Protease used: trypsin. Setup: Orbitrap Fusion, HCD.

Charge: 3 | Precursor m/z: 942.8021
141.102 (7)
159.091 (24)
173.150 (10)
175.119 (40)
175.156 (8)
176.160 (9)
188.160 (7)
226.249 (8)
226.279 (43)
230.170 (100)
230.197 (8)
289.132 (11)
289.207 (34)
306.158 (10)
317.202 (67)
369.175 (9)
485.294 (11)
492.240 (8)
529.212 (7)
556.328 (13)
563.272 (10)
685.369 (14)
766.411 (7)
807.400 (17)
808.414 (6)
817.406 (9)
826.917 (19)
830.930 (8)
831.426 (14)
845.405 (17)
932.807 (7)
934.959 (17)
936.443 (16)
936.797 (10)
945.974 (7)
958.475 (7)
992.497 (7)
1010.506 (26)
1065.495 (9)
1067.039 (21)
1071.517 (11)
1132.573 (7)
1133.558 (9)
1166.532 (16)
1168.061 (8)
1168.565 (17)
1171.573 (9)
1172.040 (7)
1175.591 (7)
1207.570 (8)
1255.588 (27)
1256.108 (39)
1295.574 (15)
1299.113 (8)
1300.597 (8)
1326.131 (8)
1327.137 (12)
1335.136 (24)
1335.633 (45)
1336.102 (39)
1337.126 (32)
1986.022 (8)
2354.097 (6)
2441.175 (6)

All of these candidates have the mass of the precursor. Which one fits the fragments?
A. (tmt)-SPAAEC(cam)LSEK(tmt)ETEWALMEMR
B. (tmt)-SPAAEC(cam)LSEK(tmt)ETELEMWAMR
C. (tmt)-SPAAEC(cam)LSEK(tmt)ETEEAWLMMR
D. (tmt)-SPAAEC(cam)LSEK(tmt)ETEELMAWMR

D
Match counts for b and y ions: 20 for A, 23 for B, 22 for C and 27 for D.

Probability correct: 99%
Identified fragments:
intact tag 230.170
b1 317.202
y1 175.119
a1 289.207
y19^2 1255.588
b14^2 1010.506
imm W 159.091
b15^2 1067.039
y11^2 826.917
b6 845.405
y13^2 934.959
y6 807.400
b17^2 13C 1168.565
y7 936.443
y9 1166.532
y10 1295.574
b11^2 13C 831.426
b5 685.369
b4 556.328
y15^2 1071.517
y2-NH3 289.132
b3 485.294
y2 306.158
parent-H2O^3 936.797
y4 563.272
a6 817.406
internal PAAE 369.175
y8 1065.495
y17^2 1171.573
b11^2 830.930
b17^2 1168.061
y3 492.240
b13^2 945.974
b7 958.475
b10^2 766.411
b16^2 1132.573